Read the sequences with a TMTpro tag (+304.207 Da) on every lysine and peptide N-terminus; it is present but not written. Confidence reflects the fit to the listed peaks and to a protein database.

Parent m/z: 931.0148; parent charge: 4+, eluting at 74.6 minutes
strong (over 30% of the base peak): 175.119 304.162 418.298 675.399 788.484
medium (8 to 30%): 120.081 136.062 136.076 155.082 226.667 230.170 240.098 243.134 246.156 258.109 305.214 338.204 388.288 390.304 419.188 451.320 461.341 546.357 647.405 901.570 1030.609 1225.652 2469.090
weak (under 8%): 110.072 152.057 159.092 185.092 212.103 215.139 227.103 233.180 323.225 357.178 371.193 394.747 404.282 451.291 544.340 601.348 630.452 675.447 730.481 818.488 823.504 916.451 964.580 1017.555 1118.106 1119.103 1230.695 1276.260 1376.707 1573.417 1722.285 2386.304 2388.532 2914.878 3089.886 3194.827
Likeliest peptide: IQEIIEQLDVTTSEYEKEKLN(+0.98)ER
Match confidence: 99%
Modified residues: deamidation on N21 | Molecular formula: C145[13C]21H273N33[15N]6O55 | Calculated monoisotopic mass: 3720.0291 Da | Intensity explained: 63% | Bonds covered: 12 of 22 | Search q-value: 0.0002 | Species: Homo sapiens | Order not fixed by the main ion series: Q7-L8, D9-T12, S13-E18, K19-L20
Ions assigned:
  175.119 y1
  304.162 y2
  419.188 y3
  964.580 y5
  1017.555 y11^2
  1225.652 y15^2
  418.298 b1
  546.357 b2
  675.399 b3
  788.484 b4
  901.570 b5
  1030.609 b6
  390.304 a1
  647.405 a3
  215.139 EI-CO internal
  240.098 QE-H2O internal
  243.134 EI internal
  258.109 QE internal
  357.178 QLD internal
  371.193 QEI internal
  136.076 Imm-Y
  305.214 cleaved tag

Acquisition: This one is from Homo sapiens. Recorded for this sample: strain: LNCaP; material: nuclear lysate. Peptides were produced with trypsin as the protease. Setup: Orbitrap Exploris 480, HCD.